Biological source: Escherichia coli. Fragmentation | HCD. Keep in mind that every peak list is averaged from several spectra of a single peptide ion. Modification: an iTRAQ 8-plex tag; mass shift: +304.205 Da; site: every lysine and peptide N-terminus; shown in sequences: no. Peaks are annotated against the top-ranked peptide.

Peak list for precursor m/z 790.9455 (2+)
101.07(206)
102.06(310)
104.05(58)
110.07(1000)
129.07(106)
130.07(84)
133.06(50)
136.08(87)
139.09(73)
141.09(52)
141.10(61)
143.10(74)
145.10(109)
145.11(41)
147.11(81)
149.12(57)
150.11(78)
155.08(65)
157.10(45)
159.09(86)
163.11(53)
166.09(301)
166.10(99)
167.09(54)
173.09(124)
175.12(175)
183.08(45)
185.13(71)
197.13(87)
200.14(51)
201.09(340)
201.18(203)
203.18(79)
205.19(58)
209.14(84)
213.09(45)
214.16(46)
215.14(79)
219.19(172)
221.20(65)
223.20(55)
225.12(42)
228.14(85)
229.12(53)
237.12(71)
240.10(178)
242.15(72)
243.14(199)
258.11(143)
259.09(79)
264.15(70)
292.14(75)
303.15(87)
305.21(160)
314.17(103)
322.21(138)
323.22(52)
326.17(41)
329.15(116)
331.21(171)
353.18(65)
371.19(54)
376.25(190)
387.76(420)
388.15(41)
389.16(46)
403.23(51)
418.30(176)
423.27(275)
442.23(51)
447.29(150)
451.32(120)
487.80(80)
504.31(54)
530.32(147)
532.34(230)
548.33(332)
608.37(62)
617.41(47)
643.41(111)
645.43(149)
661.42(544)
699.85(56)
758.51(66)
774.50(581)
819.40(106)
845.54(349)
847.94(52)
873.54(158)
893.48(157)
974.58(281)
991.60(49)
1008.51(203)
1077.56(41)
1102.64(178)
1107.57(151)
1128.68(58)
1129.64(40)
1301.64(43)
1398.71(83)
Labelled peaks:
  166.09 y(1)
  237.12 y(2)
  376.25 b(1)
  447.29 b(2)
  548.33 b(3)
  661.42 b(4)
  774.50 b(5)
  845.54 b(6)
  974.58 b(7)
  1102.64 b(8)
  530.32 b(3)-H2O
  643.41 b(4)-H2O
  314.17 int. LAE
  329.15 int. AEQ
  353.18 int. EQL-H2O
  371.19 int. EQL
  442.23 int. LAEQ
  101.07 imm Q
  102.06 imm E
  305.21 whole tag
  167.09 y(1) M+1
What it could be:
1. AATILAEQLEAF (99%)
Elemental formula: C65[13C]7H117N16[15N]O22
Protein's organism: Escherichia coli